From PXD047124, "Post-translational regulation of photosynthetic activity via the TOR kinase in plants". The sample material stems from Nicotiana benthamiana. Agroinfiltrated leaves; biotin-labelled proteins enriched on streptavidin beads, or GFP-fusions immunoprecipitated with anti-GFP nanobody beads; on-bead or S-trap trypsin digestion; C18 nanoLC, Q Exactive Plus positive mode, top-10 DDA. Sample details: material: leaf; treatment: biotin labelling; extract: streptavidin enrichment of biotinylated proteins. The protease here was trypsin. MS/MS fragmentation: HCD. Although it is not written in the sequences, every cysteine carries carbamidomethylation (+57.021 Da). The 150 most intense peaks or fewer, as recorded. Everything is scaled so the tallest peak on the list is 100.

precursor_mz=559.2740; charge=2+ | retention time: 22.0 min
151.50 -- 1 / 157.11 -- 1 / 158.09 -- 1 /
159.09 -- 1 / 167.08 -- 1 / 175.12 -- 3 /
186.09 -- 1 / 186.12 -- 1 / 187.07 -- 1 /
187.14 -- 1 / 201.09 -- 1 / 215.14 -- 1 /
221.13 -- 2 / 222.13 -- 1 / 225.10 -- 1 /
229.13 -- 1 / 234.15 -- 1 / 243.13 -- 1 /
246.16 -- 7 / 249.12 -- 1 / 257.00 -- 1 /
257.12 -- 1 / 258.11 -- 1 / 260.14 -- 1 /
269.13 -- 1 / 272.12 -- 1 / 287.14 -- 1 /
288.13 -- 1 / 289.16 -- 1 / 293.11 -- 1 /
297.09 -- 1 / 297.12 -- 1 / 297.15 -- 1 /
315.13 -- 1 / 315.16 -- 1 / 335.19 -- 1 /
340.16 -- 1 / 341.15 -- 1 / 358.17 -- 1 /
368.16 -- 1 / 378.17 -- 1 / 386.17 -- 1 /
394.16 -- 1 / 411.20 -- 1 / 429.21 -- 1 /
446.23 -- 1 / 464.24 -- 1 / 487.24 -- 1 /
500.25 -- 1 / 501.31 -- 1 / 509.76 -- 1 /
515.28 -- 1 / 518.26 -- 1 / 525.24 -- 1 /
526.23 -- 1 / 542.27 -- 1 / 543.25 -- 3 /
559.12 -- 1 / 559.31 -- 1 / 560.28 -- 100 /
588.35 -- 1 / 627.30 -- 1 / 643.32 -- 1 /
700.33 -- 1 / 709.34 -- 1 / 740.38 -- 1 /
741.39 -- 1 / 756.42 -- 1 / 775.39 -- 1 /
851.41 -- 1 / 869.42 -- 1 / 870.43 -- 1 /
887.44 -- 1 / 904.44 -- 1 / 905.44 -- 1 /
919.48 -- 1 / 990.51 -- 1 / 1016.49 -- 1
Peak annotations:
234.15 y2 +SK
335.19 y3 +T
464.24 y4 +E
627.30 y5 +Y
740.38 y6 +I
869.42 y7 +E
1016.49 y8 +F
249.12 b2 +TF
378.17 b3 +E
446.23 y4-H2O
851.41 y7-H2O
221.13 a2
222.13 a2 M+1
741.39 y6 M+1
870.43 y7 M+1
First choice: TFEIYETSK (good)
Calculated monoisotopic mass: 1116.5339 Da; Matched intensity: 4%; Backbone bonds with an ion: 7 of 8; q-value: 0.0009; Order not shown by the fragments: S8-K9